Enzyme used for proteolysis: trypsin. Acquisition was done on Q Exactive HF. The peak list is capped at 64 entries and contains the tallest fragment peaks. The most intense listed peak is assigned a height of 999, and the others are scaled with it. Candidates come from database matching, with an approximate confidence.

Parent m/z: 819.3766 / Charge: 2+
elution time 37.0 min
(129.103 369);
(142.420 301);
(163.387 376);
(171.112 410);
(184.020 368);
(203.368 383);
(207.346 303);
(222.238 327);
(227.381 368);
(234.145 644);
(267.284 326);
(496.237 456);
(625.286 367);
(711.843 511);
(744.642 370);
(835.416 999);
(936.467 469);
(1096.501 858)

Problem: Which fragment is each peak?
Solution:
y1-H2O: 129.103
y2: 234.145
y4: 496.237
y5: 625.286
y12^2: 711.843
y7: 835.416
y8: 936.467
y9: 1096.501

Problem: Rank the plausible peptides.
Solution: GASPTQC[Carbamidomethyl]TPIEFDSK
Chance of being right: 0.99
Not ruled out: none

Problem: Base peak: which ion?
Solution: The ion observed at m/z 835.416 is y7. It represents the last 7 residues (PIEFDSK), charge 1+.

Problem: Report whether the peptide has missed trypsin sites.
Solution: Zero.